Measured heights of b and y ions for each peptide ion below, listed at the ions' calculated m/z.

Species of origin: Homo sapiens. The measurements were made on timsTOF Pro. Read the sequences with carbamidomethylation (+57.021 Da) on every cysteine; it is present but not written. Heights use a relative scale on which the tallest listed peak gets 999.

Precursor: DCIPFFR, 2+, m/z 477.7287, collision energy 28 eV
- 276.065 | 242 (b2)
- 389.149 | 224 (b3)
- 469.256 | 208 (y3)
- 566.309 | 999 (y4)
- 679.393 | 310 (y5)

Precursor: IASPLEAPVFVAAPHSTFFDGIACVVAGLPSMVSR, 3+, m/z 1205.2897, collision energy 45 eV
- 611.340 | 897 (b6)
- 676.345 | 999 (y6)
- 682.377 | 760 (b7)
- 846.450 | 919 (y8)
- 878.498 | 397 (b9)
- 1115.624 | 693 (y11)

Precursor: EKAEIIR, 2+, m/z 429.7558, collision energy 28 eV
- 288.203 | 626 (y2)
- 329.182 | 489 (b3)
- 401.287 | 772 (y3)
- 530.330 | 386 (y4)
- 601.367 | 999 (y5)
- 729.462 | 291 (y6)

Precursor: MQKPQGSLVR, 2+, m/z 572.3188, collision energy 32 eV
- 260.106 | 109 (b2)
- 387.271 | 54 (y3)
- 388.201 | 92 (b3)
- 531.325 | 147 (y5)
- 659.383 | 86 (y6)
- 756.436 | 999 (y7)
- 884.531 | 133 (y8)
- 1012.590 | 112 (y9)